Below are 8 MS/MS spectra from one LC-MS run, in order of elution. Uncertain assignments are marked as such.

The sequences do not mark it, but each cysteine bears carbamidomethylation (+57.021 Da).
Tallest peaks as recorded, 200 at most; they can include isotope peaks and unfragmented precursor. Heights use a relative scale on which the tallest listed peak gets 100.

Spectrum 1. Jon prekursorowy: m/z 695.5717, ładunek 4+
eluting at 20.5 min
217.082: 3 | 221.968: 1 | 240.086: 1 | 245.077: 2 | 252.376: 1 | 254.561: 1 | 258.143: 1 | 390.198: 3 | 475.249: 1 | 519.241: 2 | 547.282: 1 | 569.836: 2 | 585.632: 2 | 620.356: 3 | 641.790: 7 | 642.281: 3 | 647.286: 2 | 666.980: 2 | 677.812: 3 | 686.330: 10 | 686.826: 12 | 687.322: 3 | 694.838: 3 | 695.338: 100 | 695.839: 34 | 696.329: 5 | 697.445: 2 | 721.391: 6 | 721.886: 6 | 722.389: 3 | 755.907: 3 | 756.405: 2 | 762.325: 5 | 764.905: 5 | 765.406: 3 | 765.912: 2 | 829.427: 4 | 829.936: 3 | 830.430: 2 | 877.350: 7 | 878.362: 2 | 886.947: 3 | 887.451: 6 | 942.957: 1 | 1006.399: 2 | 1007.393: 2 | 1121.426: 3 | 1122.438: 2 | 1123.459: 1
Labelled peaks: 217.08 is int SE; 245.08 is int ED; 258.14 is y2-H2O+; 390.20 is y4+; 519.24 is y5+; 569.84 is b11++; 620.36 is b12++; 697.45 is b6+; 721.39 is b14++; 755.91 is b15-H2O++; 756.41 is b15-H2O++ M+1; 762.33 is y7+; 764.91 is b15++; 765.41 is b15++ M+1; 765.91 is b15++ M+2; 829.43 is b16++; 829.94 is b16++ M+1; 830.43 is b16++ M+2; 877.35 is y8+; 886.95 is b17++; 887.45 is b17++ M+1; 942.96 is b18-NH3++; 1006.40 is y9+; 1121.43 is y10+; 1122.44 is y10+ M+1
Candidate sequences:
1. RKNVAKPGVTSTSDSEDEDDQEGGEK picked at isotope +1 | fairly high, 90%
Explained intensity: 28%
Backbone bonds with an ion: 11 of 25
Order not shown by the fragments: R1-K6, P7-S11, S13-D14, D20-Q21, G23-K26

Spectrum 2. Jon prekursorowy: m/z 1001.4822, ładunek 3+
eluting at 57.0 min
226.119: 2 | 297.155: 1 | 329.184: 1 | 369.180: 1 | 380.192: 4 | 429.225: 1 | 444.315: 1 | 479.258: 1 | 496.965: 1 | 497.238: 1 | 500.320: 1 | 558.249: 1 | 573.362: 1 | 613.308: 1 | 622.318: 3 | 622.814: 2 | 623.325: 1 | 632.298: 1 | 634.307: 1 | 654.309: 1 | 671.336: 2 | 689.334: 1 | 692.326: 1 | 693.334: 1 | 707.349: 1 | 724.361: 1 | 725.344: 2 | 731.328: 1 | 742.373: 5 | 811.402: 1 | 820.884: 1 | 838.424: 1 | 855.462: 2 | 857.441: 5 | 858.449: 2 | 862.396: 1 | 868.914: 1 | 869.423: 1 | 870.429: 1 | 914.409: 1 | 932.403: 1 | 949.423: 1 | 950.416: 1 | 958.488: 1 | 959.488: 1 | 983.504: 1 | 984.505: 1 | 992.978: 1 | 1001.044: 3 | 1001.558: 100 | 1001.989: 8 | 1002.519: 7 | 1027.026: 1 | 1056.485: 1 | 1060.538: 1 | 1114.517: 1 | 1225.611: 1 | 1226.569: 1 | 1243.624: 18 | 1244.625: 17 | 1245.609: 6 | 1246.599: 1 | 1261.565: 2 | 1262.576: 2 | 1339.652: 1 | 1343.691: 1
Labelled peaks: 226.12 is int PQ; 297.16 is int PQA; 329.18 is y3-NH3+; 429.23 is y8++; 613.31 is y12-H2O++; 622.32 is y12++; 622.81 is y12++ M+1; 634.31 is b7+; 671.34 is y6-H2O+; 731.33 is b8-NH3+; 742.37 is y7-H2O+; 857.44 is y8+; 858.45 is y8+ M+1; 862.40 is b9+; 932.40 is b10-NH3+; 949.42 is b10+; 958.49 is y9+; 959.49 is y9+ M+1; 1225.61 is y12-H2O+; 1243.62 is y12+; 1244.63 is y12+ M+1; 1261.57 is b13+; 1262.58 is b13+ M+1
Candidate sequences:
1. SSSLSATNNSPTNPQATVPSTTPAQQSQAK picked at isotope +2 | very low, 25%
2. SSSLSATNNSPTNPQ[Deamidated]ATVPSTTPAQQSQAK picked at isotope +1 | very low, 25%
3. SSSLSATNNSPTN[Deamidated]PQATVPSTTPAQQSQAK picked at isotope +1 | very low, 5%
The extra dalton could be deamidation or an isotope peak.

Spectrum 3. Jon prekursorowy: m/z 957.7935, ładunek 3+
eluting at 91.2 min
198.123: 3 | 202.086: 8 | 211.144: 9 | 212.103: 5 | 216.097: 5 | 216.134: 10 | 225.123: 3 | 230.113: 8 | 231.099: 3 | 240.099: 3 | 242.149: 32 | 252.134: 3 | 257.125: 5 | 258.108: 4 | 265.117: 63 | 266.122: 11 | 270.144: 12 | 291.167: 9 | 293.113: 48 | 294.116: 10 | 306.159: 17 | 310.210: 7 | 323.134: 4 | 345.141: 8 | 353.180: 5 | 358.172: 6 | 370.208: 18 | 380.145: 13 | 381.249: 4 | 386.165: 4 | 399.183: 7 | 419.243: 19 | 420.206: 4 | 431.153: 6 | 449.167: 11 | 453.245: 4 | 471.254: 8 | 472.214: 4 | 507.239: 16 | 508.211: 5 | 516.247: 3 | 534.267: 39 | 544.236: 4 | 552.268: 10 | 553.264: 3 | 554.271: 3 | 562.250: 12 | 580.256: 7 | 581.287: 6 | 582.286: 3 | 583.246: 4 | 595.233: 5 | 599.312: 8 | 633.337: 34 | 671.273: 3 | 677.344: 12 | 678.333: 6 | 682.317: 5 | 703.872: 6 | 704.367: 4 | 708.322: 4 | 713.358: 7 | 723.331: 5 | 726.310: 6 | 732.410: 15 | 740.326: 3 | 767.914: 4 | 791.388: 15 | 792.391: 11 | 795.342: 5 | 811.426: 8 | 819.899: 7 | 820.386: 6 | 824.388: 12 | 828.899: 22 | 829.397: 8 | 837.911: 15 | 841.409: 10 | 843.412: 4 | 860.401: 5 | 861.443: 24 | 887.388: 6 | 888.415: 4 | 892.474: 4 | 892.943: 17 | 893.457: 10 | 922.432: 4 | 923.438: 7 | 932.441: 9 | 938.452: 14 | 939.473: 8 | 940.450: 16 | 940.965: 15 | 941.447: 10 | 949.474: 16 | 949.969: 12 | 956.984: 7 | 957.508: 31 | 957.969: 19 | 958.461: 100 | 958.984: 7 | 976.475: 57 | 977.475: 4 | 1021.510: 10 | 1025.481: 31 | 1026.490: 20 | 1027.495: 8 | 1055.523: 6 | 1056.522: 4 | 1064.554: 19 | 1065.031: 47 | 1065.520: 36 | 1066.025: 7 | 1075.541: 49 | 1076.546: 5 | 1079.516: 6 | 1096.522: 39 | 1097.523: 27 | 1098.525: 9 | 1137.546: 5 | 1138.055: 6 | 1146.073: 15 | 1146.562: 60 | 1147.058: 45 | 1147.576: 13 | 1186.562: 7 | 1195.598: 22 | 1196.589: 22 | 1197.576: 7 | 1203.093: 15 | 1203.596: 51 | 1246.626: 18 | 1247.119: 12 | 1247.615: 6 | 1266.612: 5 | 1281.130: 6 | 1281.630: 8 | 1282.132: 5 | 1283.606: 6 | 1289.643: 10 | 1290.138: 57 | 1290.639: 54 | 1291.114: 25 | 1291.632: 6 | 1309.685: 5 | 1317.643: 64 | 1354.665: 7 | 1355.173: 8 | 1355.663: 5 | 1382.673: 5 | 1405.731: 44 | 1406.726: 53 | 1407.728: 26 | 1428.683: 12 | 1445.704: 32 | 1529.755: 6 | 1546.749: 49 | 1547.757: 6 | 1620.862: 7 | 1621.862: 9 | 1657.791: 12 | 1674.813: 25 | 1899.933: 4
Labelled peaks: 216.13 is y2-H2O+; 265.12 is a2+; 266.12 is a2+ M+1; 291.17 is y3+; 293.11 is b2+; 294.12 is b2+ M+1; 310.21 is int PIV; 380.15 is b3+; 381.25 is int PIVA; 420.21 is y4+; 449.17 is b4-H2O+; 507.24 is y5+; 552.27 is a5+; 562.25 is b5-H2O+; 580.26 is b5+; 677.34 is y7+; 791.39 is y8+; 792.39 is y8+ M+1; 888.42 is b15++; 892.47 is y17++; 938.45 is y9+; 1021.51 is y19++; 1025.48 is y10+; 1026.49 is y10+ M+1; 1027.50 is y10+ M+2; 1065.03 is y20++; 1079.52 is y11-NH3+; 1096.52 is y11+; 1097.52 is y11+ M+1; 1098.53 is y11+ M+2; 1137.55 is y21-H2O++; 1138.06 is y21-H2O++ M+1; 1146.56 is y21++; 1147.06 is y21++ M+1; 1195.60 is y12+; 1203.09 is y22++; 1246.63 is y23++; 1247.12 is y23++ M+1; 1247.62 is y23++ M+2; 1281.13 is y24-H2O++; 1281.63 is y24-H2O++ M+1; 1282.13 is y24-H2O++ M+2; 1290.14 is y24++; 1290.64 is y24++ M+1; 1291.11 is b23++; 1354.67 is y25++; 1355.17 is y25++ M+1; 1355.66 is y25++ M+2; 1405.73 is y14+; 1406.73 is y14+ M+1; 1407.73 is y14+ M+2; 1620.86 is y16+; 1621.86 is y16+ M+1
Candidate sequences:
1. YESSLYSQ[Deamidated]EYSKPIVASFNGLSEGSK | low, 60%

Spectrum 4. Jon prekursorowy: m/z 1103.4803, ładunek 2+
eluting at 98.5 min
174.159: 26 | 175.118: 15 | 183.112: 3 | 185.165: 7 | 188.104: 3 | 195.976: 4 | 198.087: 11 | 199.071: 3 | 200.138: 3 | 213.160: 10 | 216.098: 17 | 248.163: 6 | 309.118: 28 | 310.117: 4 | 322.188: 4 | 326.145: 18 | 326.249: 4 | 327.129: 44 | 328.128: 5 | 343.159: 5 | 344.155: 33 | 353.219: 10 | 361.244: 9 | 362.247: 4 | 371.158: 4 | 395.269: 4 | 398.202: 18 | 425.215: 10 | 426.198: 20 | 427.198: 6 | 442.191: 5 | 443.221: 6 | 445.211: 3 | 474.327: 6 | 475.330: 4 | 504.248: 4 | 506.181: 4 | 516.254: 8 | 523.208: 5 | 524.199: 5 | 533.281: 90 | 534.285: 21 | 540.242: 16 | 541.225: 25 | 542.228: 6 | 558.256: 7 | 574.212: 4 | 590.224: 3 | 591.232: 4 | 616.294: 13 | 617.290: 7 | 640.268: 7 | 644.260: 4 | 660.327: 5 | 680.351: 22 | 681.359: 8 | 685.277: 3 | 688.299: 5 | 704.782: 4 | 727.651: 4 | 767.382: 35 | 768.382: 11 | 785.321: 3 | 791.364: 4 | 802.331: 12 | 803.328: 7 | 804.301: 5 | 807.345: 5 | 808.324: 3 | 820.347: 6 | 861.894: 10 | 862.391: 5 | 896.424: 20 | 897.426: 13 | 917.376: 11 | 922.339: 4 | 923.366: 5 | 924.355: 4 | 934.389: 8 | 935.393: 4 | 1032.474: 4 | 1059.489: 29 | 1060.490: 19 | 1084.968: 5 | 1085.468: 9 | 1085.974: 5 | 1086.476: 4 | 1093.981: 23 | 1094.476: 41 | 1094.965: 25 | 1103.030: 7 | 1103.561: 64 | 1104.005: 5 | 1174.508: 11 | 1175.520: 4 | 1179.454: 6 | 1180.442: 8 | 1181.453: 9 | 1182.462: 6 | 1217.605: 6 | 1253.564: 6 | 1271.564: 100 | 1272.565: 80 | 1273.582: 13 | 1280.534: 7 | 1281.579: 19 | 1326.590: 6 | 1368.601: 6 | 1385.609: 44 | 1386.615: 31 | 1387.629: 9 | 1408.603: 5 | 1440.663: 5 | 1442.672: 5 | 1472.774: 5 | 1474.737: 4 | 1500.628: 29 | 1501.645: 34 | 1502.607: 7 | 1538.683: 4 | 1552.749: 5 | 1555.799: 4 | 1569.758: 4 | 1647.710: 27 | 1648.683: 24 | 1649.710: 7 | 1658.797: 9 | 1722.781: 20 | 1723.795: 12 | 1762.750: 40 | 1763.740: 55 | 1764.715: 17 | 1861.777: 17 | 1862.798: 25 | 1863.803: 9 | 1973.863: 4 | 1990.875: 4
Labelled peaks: 175.12 is y1+; 188.10 is a2+; 198.09 is b2-H2O+; 199.07 is b2-NH3+; 216.10 is b2+; 322.19 is y2+; 326.15 is b3-H2O+; 327.13 is b3-NH3+; 343.16 is int QVD; 344.16 is b3+; 425.22 is b4-H2O+; 426.20 is b4-NH3+; 427.20 is b4-NH3+ M+1; 443.22 is b4+; 516.25 is y4-NH3+; 533.28 is y4+; 534.29 is y4+ M+1; 540.24 is b5-H2O+; 541.23 is b5-NH3+; 542.23 is b5-NH3+ M+1; 558.26 is b5+; 680.35 is y5+; 681.36 is y5+ M+1; 688.30 is b6-NH3+; 767.38 is y6+; 768.38 is y6+ M+1; 802.33 is b7-H2O+; 803.33 is b7-H2O+ M+1; 820.35 is b7+; 896.42 is y7+; 897.43 is y7+ M+1; 934.39 is b8+; 935.39 is b8+ M+1; 1059.49 is y8+; 1060.49 is y8+ M+1; 1093.98 is prec-H2O++; 1094.48 is prec-NH3++; 1174.51 is y9+; 1175.52 is y9+ M+1; 1253.56 is y10-H2O+; 1271.56 is y10+; 1272.57 is y10+ M+1; 1385.61 is y11+; 1386.62 is y11+ M+1; 1387.63 is y11+ M+2; 1500.63 is y12+; 1647.71 is y13+; 1762.75 is y14+; 1763.74 is y14+ M+1
Candidate sequences:
1. QSQVDFDNPDYESFPNFR picked at isotope +1 | high, 99%
Explained intensity: 59%
Backbone bonds with an ion: 15 of 17
Order not shown by the fragments: Q1-S2, P15-N16

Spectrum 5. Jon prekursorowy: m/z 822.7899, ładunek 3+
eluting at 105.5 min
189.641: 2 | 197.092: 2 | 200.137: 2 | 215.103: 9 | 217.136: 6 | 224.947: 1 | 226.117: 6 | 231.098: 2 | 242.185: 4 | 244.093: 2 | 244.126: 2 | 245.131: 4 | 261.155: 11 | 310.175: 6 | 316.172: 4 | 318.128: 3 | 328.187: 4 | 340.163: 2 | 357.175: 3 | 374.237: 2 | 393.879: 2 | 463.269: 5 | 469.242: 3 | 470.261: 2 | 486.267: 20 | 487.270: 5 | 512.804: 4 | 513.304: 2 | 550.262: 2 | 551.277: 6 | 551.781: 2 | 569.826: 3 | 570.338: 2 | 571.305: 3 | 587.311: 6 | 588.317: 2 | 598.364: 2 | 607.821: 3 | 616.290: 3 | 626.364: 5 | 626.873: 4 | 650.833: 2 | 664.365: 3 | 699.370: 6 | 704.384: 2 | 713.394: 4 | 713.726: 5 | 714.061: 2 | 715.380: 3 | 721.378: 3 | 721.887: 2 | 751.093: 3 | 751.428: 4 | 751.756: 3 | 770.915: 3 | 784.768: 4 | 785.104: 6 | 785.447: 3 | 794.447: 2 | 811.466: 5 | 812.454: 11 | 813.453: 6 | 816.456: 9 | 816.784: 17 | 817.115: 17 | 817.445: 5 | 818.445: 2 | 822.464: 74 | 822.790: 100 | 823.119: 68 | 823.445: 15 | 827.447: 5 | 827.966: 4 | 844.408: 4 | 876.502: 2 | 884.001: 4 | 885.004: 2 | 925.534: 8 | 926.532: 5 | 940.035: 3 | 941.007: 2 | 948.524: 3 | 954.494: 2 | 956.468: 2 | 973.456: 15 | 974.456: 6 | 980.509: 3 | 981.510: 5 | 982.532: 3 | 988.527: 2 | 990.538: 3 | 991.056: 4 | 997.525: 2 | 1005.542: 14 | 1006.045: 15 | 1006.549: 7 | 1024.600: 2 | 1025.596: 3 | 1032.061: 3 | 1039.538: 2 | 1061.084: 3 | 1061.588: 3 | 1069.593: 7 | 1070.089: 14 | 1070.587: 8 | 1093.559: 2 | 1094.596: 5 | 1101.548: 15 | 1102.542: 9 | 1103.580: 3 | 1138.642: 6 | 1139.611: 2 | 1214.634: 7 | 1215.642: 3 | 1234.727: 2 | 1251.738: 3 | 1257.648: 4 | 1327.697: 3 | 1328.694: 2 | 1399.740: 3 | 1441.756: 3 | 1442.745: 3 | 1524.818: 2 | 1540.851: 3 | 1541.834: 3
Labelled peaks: 226.12 is int PQ; 242.19 is int LK; 244.09 is int DQ; 244.13 is y2-NH3+; 261.16 is y2+; 340.16 is int PQN; 357.18 is int DQL; 469.24 is y4-NH3+; 470.26 is int DQLI; 486.27 is y4+; 487.27 is y4+ M+1; 551.28 is y9++; 551.78 is y9++ M+1; 587.31 is y5+; 588.32 is y5+ M+1; 607.82 is y10++; 664.37 is y11++; 713.39 is y18+++; 713.73 is y18+++ M+1; 714.06 is y18+++ M+2; 715.38 is y6+; 721.38 is y12++; 751.09 is y19+++; 751.43 is y19+++ M+1; 751.76 is y19+++ M+2; 770.92 is y13++; 784.77 is y20+++; 785.10 is y20+++ M+1; 816.78 is prec-H2O+++; 817.12 is prec-H2O+++ M+1; 817.45 is prec-H2O+++ M+2; 822.79 is prec+++; 823.12 is prec+++ M+1; 827.45 is y14++; 844.41 is y7+; 876.50 is b15++; 884.00 is y15++; 973.46 is y8+; 974.46 is y8+ M+1; 982.53 is b17-NH3++; 991.06 is b17++; 1005.54 is y17++; 1006.05 is y17++ M+1; 1006.55 is y17++ M+2; 1025.60 is b9+; 1061.08 is y18-NH3++; 1061.59 is y18-NH3++ M+1; 1069.59 is y18++; 1070.09 is y18++ M+1; 1070.59 is y18++ M+2; 1094.60 is b19-H2O++; 1101.55 is y9+; 1102.54 is y9+ M+1; 1214.63 is y10+; 1215.64 is y10+ M+1; 1234.73 is b11-H2O+; 1327.70 is y11+; 1328.69 is y11+ M+1; 1441.76 is y12+; 1540.85 is y13+
Candidate sequences:
1. [Carbamyl]-ATLKDQLIVNLLKEEQTPQNK | low, 55%
2. ATLK[Carbamyl]DQLIVNLLKEEQTPQNK | very low, 15%
The doubt is over which residue is modified.

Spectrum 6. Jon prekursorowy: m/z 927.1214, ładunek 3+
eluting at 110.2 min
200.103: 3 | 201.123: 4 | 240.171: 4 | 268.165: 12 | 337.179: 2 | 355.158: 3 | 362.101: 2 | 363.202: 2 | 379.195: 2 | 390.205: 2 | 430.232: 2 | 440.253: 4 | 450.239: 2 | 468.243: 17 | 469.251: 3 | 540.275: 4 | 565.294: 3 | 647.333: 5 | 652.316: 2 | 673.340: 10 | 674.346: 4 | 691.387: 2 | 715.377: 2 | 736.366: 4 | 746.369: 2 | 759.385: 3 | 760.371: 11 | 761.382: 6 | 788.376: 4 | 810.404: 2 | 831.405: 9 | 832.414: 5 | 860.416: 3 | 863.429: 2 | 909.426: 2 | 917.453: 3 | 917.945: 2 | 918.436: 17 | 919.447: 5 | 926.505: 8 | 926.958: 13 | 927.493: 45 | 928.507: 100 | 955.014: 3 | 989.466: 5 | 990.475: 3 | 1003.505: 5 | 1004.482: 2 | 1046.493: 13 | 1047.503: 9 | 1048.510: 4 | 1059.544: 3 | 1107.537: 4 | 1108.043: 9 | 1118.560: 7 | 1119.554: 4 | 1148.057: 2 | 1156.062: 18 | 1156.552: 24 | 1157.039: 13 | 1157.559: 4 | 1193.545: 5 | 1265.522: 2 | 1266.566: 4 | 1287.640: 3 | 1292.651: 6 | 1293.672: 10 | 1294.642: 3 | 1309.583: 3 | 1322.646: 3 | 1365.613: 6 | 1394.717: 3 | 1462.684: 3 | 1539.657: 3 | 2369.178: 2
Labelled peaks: 268.17 is int PGL; 355.16 is b4+; 363.20 is int PPPA; 390.21 is y4+; 450.24 is b5-H2O+; 468.24 is b5+; 565.29 is b6+; 673.34 is y6+; 674.35 is y6+ M+1; 760.37 is y7+; 788.38 is y16++; 831.41 is y8+; 832.41 is y8+ M+1; 918.44 is y9+; 919.45 is y9+ M+1; 989.47 is y10+; 990.48 is y10+ M+1; 1046.49 is y11+; 1047.50 is y11+ M+1; 1048.51 is y11+ M+2; 1107.54 is y24++; 1108.04 is y24++ M+1; 1156.06 is y25++; 1365.61 is y14+
Candidate sequences:
1. AEPGLPPPASGTAGPLGDFGASASPWAGSR picked at isotope +1 | fairly high, 90%
Explained intensity: 33%
Backbone bonds with an ion: 12 of 29
Order not shown by the fragments: A1-G4, P7-G14, P15-L16, G17-F19, P25-W26, A27-R30

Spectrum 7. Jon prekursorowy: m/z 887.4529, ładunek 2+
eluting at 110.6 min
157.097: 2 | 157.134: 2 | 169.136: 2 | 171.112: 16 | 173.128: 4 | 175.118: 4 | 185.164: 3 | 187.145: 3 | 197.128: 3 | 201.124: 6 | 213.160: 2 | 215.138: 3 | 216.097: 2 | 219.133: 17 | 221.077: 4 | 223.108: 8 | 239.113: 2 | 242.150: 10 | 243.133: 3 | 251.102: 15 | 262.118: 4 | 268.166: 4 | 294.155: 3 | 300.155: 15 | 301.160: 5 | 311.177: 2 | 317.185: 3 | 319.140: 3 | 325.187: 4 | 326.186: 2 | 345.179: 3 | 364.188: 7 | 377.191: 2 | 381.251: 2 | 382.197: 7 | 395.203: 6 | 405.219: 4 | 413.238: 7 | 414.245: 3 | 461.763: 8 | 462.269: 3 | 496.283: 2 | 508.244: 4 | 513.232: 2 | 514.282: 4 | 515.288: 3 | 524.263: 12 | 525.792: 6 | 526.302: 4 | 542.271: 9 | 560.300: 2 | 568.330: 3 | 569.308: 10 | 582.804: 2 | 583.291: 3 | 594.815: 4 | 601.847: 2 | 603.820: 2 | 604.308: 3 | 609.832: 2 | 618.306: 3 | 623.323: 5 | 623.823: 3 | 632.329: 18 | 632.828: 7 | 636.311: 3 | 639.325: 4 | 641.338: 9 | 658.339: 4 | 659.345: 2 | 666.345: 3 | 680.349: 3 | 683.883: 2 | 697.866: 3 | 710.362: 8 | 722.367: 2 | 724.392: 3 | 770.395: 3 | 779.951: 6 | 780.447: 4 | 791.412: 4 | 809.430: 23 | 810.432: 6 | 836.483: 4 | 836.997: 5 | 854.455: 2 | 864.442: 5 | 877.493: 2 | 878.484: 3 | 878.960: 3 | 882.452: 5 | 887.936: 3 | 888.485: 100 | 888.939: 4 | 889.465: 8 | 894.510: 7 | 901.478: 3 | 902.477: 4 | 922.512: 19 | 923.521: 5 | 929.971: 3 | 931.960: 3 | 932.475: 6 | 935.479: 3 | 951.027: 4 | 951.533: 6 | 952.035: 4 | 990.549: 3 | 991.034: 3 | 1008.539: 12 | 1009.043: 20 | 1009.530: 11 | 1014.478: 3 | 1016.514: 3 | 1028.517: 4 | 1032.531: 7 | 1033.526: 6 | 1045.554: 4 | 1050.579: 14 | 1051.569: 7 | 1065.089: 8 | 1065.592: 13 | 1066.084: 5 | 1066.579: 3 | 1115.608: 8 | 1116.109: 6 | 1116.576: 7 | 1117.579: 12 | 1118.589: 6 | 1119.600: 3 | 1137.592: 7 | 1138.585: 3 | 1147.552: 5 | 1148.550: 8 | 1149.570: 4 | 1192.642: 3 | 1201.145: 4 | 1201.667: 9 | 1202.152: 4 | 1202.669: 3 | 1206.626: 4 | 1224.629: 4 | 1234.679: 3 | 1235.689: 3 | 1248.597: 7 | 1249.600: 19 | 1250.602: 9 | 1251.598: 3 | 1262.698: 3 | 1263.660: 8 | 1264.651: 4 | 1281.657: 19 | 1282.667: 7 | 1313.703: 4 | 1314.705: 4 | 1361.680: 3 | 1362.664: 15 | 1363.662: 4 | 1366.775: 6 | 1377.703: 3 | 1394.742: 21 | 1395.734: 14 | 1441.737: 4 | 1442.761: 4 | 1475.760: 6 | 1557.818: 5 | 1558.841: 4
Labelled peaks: 171.11 is b2+; 221.08 is y2+; 300.16 is b3+; 301.16 is b3+ M+1; 413.24 is b4+; 414.25 is b4+ M+1; 508.24 is y9-NH3++; 658.34 is y6+; 659.35 is y6+ M+1; 724.39 is b7-H2O+; 878.96 is prec-NH3++; 901.48 is y8+; 1032.53 is y9+; 1033.53 is y9+ M+1; 1116.58 is b10+; 1147.55 is y10+; 1248.60 is y11+; 1361.68 is y12+
Candidate sequences:
1. GLEILTDMSRPVQLSD | fairly high, 90%
Explained intensity: 10%
Backbone bonds with an ion: 9 of 15
Source protein: T-complex protein 1 subunit delta (Cct4, A0A8C2MDL6)
Termini: one end was not made by the enzyme
Order not shown by the fragments: G1-L2, S9-R10, P11-L14, S15-D16

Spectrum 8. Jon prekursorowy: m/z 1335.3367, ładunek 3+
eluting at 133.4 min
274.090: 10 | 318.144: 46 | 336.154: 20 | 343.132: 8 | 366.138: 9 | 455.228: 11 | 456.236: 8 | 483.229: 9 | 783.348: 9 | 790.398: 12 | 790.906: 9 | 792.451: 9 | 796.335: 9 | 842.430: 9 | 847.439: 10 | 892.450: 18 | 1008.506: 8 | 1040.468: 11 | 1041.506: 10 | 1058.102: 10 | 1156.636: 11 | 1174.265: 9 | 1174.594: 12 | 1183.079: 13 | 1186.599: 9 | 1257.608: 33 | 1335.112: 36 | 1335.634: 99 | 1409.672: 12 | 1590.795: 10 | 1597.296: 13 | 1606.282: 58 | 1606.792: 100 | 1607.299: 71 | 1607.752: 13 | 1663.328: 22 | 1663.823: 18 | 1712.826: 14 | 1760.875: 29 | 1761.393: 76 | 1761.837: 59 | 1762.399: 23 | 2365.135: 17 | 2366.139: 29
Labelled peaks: 318.14 is b3-H2O+; 336.15 is b3+; 455.23 is a4+; 483.23 is b4+; 892.45 is y8+; 1183.08 is y21++; 1186.60 is b11-NH3+; 1597.30 is y29-H2O++; 1606.28 is y29++; 1606.79 is y29++ M+1; 1607.30 is y29++ M+2; 1712.83 is y15+; 1760.88 is y32++; 2365.14 is y21+; 2366.14 is y21+ M+1
Candidate sequences:
1. STFFPVLPSVQNLAHPPEVVMTDFQTLDGSQYNPVK picked at isotope +1 | low, 60%

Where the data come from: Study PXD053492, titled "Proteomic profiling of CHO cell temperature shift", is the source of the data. Organism of origin: Cricetulus griseus. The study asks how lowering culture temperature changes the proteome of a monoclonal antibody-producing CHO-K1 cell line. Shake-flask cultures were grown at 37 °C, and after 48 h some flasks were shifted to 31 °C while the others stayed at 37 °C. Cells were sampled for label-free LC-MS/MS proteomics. Conditions of this sample: strain: CHO-K1 (monoclonal antibody producing); material: cells; medium: SFM-II; treatment: temperature shift to 31 °C. Cleaved with trypsin. Note that the data were acquired on Orbitrap Eclipse with HCD fragmentation.